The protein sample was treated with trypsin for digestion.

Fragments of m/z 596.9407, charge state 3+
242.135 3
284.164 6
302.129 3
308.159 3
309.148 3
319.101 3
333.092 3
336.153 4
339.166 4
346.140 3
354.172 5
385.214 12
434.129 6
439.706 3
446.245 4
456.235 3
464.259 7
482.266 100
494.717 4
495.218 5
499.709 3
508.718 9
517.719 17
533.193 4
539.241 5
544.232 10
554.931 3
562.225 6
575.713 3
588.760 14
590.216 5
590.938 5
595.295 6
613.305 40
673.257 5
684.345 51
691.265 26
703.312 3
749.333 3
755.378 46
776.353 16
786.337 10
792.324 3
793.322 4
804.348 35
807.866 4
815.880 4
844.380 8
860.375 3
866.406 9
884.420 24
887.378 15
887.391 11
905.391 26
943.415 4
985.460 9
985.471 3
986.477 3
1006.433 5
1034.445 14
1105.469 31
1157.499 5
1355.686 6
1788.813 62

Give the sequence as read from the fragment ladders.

The uncharged mass of the precursor at m/z 596.9407 (3+) is 1787.800 Da.

y fragments, read from the C-terminus, starting with one water and one proton (19.018):
y2 284.164: +265.146 = a gap that may be H + K (this step gives no order)
y3 385.214: +101.050 = T
y4 482.266: +97.052 = P
y5 613.305: +131.039 = M
y6 684.345: +71.040 = A
y7 755.378: +71.033 = A
y8 884.420: +129.042 = E
y9 985.471: +101.051 = T
y ion 1355.686: +370.215 = an open gap
Gap from the last y ion to MH+: 433.12 = an open gap

Start at 1.007 (a proton) and follow the b series from the N-terminus:
b ion 319.101: +318.094 = an open gap
b ion 434.129: +115.028 = D
b ion 562.225: +128.096 = K
b ion 691.265: +129.040 = E
b ion 804.348: +113.083 = L/I
b ion 905.391: +101.043 = T
b ion 1034.445: +129.054 = E
b ion 1105.469: +71.024 = A

Combined: (318.094 Da)DKELTEAAMPT(265.146 Da). These steps give only the mass of each gap. Read L as L or I.

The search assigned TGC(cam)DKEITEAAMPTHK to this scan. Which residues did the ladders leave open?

TGC(cam) weighs 318.100, for the gap of 318.094.
HK weighs 265.154, for the gap of 265.146.
The whole peptide comes to 1787.818 Da, against 1787.800 measured.

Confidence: 0.99
Fragment matches:
m/z 284.164: y2
m/z 319.101: b3
m/z 346.140: b6²⁺
m/z 385.214: y3
m/z 434.129: b4
m/z 464.259: y4-H2O
m/z 482.266: y4
m/z 508.718: b9-H2O²⁺
m/z 517.719: b9²⁺
m/z 533.193: int C(cam)DKE
m/z 544.232: b10-H2O²⁺
m/z 562.225: b5
m/z 588.760: b11²⁺
m/z 590.938: precursor-H2O³⁺
m/z 595.295: y5-H2O
m/z 613.305: y5
m/z 673.257: b6-H2O
m/z 684.345: y6
m/z 691.265: b6
m/z 755.378: y7
m/z 776.353: a7
m/z 786.337: b7-H2O
m/z 804.348: b7
m/z 815.880: y14²⁺
m/z 844.380: y15²⁺
m/z 866.406: y8-H2O
m/z 884.420: y8
m/z 887.391: b8-H2O
m/z 905.391: b8
m/z 985.471: y9
m/z 986.477: y9+i
m/z 1034.445: b9
m/z 1105.469: b10
m/z 1355.686: y12
m/z 1788.813: precursor